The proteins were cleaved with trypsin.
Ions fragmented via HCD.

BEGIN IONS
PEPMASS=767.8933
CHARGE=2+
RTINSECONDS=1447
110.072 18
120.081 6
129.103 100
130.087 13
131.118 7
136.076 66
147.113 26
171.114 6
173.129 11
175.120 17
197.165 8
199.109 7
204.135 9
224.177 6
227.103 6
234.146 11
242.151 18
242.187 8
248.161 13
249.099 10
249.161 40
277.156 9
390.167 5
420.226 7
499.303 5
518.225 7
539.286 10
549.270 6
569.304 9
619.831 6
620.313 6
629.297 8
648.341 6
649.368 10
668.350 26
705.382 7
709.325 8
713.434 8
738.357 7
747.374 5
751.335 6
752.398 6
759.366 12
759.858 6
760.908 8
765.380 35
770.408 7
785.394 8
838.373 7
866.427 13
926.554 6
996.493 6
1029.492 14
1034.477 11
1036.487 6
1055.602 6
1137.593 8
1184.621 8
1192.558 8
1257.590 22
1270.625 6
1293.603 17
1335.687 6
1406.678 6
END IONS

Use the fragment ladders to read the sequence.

The precursor ion at m/z 767.8933 carries charge 2+, so its neutral mass is 1533.772 Da.

y series, C-terminal residue first, counted from water plus a proton (19.018):
y1 147.113: +128.095 = K
y2 248.161: +101.048 = T
y4 539.286: +291.125 = a gap (could be Q + Y, in either order)
y6 765.380: +226.094 = a gap (could be E + P, in either order)
y7 866.427: +101.047 = T
y8 1029.492: +163.065 = Y
y9 1192.558: +163.066 = Y
y10 1293.603: +101.045 = T
y11 1406.678: +113.075 = L/I
Mass difference, last y ion to MH+: 128.10 = K

Here is the b series, read from the N-terminus and starting from a proton (1.007):
b2 242.187: +241.180 = a gap (could be K + L/I, in either order)
b ion 770.408: +528.221 = a gap that this step does not resolve

These steps get as far as KLTYYT[gap 226.094][gap 291.125]TK, leaving the gaps open. I and L are not distinguished.

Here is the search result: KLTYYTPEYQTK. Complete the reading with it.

Gap 226.094 -> PE (226.095)
Gap 291.125 -> YQ (291.122)
The whole peptide comes to 1533.772 Da, against 1533.772 measured.

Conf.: 99%
Assignments: 129.103: y1-H2O | 130.087: y1-NH3 | 136.076: imm. Y | 147.113: y1 | 224.177: b2-H2O | 242.187: b2 | 248.161: y2 | 390.167: int PEY | 518.225: int PEYQ | 539.286: y4 | 747.374: y6-H2O | 752.398: b6-H2O | 765.380: y6 | 770.408: b6 | 866.427: y7 | 1029.492: y8 | 1192.558: y9 | 1293.603: y10 | 1406.678: y11